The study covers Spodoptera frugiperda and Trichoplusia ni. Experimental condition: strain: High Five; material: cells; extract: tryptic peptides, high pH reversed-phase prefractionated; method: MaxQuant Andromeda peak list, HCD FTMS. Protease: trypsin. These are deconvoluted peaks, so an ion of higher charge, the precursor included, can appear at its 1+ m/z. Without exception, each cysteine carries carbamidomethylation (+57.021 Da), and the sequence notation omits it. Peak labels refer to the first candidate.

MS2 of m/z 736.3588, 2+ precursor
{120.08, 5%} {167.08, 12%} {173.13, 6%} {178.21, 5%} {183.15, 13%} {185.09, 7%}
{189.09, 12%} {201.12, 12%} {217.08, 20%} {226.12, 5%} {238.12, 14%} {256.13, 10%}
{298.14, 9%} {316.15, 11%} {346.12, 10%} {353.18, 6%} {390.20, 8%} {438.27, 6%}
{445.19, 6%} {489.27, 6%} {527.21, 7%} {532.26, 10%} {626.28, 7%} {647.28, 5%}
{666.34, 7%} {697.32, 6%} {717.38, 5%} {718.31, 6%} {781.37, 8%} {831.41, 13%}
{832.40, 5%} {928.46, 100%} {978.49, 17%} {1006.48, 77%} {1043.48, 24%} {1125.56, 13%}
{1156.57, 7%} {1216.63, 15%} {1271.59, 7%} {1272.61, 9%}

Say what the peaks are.
a2 = 173.13, b2 = 201.12, b3-H2O = 298.14, b3 = 316.15, internal TDLD = 445.19, y4 = 532.26, y5 = 647.28, y8 = 928.46, y9 = 1043.48, y10 = 1156.57, y11 = 1271.59

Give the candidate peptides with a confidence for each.
VTDLDPLAN[Deamidated]EMPR
Conf.: secure

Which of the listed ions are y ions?
y4, y5, y8, y9, y10 and y11.

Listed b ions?
b2 and b3.